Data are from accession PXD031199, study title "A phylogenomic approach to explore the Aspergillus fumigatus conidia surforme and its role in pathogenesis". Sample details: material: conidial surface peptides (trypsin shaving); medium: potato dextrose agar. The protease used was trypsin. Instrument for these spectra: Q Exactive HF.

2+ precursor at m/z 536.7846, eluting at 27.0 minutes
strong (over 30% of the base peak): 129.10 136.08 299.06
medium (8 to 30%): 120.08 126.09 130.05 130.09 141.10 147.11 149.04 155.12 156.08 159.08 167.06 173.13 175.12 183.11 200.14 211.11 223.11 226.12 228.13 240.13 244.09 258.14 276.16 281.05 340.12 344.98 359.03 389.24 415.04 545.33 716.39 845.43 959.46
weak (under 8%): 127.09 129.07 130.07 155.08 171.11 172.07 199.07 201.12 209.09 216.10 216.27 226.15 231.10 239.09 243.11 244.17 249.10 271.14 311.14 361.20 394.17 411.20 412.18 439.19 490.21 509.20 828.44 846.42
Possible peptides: {"INEGNGVIEK": "confident, 99%"}
PTMs: none
Molecular formula: C45H77N13O17
Error: -1.3 ppm
Explained intensity: 34%
Bond coverage: 6 of 9
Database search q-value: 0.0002
From protein: Uncharacterized protein (ALT_1624, A0AAN4PDE8)
Position in protein: 137-146
Annotated peaks: 147.11 is y1 | 276.16 is y2 | 389.24 is y3 | 545.33 is y5 | 716.39 is y7 | 845.43 is y8 | 228.13 is b2 | 129.10 is y1-H2O | 130.09 is y1-NH3 | 258.14 is y2-H2O | 211.11 is b2-NH3 | 200.14 is a2 | 271.14 is int. NGV